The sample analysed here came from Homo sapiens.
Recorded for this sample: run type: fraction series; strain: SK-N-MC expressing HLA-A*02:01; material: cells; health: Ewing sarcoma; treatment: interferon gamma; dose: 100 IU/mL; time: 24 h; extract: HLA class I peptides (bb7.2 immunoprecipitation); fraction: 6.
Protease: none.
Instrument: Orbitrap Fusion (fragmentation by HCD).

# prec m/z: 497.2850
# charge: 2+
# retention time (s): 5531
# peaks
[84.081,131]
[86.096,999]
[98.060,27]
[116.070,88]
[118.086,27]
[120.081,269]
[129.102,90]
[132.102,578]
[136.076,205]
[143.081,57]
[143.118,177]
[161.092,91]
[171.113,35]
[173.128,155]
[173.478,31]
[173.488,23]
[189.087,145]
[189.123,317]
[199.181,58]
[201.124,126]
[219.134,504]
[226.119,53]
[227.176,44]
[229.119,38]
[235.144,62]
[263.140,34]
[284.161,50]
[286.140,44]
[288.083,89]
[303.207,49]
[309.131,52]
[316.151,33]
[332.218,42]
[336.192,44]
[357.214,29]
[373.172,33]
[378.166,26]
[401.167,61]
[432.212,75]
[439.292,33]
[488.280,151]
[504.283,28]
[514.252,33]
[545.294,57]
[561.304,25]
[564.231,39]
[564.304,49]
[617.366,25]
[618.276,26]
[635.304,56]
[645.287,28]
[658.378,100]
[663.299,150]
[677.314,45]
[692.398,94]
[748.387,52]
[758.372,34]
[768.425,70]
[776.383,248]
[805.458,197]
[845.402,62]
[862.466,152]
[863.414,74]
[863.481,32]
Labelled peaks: Imm-K-NH3 84.08 | Imm-L/I 86.10 | Imm-F 120.08 | y1+ 132.10 | a2+ 161.09 | y2-H2O+ 171.11 | b2+ 189.09 | y2+ 189.12 | internal DL-CO 201.12 | internal DL 229.12 | b3-H2O+ 284.16 | y3+ 336.19 | internal LKD 357.21 | parent-H2O++ 488.28 | internal KDLF 504.28 | b5+ 545.29 | y5+ 564.30 | b6+ 658.38 | y6+ 692.40 | b8+ 862.47
Matches:
* STLKDLFGL (high)
Chemical formula: C46H76N10O14
Theoretical neutral mass: 992.5542 Da
Error: +1.2 ppm
Bonds covered: 7 of 8
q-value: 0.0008
Protein's organism: Homo sapiens
Observed mass: 992.555 Da